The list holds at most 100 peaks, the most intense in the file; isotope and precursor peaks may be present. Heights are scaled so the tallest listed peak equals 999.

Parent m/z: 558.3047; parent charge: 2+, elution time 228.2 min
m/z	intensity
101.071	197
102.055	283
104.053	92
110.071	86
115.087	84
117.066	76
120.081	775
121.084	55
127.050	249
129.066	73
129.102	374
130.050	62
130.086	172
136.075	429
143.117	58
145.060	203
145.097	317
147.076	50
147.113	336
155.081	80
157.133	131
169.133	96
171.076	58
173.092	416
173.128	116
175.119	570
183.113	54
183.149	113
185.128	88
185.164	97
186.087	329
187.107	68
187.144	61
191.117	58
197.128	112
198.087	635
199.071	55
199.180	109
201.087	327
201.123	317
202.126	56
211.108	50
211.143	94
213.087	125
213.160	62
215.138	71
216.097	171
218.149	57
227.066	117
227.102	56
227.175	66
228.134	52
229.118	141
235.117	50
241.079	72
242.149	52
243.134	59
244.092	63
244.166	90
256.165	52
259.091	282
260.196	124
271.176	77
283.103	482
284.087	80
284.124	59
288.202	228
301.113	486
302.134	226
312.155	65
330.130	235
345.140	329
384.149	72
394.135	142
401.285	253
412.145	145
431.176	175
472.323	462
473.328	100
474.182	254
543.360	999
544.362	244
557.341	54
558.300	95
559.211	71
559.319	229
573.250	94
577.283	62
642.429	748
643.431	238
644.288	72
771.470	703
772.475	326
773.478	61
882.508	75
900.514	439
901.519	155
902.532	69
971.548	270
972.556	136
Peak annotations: 175.12 is y_1+ +R; 288.20 is y_2+ +I; 401.29 is y_3+ +L; 472.32 is y_4+ +A; 543.36 is y_5+ +A; 642.43 is y_6+ +V; 771.47 is y_7+ +E; 900.51 is y_8+ +E; 971.55 is y_9+ +A; 145.06 is b_1+ +[Carbamyl]-T; 216.10 is b_2+ +A; 345.14 is b_3+ +E; 474.18 is b_4+ +E; 573.25 is b_5+ +V; 644.29 is b_6+ +A; 271.18 is y_2-NH3+; 882.51 is y_8-H2O+; 198.09 is b_2-H2O+; 117.07 is a_1+; 242.15 is internal VAA; 256.17 is internal AAL; 330.13 is internal AEE; 102.06 is immonium E; 473.33 is y_4+ iso1; 544.36 is y_5+ iso1; 643.43 is y_6+ iso1; 772.48 is y_7+ iso1; 773.48 is y_7+ iso2; 901.52 is y_8+ iso1; 972.56 is y_9+ iso1
ID: [Carbamyl]-TAEEVAALIR [99%]
Modified residues: carbamylation on the N-terminus
Chemical formula: C47H82N14O17
Mass error: -3.0 ppm
Share of listed intensity explained: 45%
Bond coverage: 9 of 9
Protein: Pre-mRNA-processing-splicing factor 8 (PRPF8, Q6P2Q9)
Species: Homo sapiens
Stretches of unproven order: none

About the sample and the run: Sample: Homo sapiens. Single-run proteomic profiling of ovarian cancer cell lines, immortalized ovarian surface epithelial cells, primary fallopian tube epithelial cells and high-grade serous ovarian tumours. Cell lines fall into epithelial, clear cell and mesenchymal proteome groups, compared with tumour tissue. Conditions of this sample: material: cell line; strain: TYKNUCP. Digestion enzyme: trypsin. Precursors were fragmented using HCD.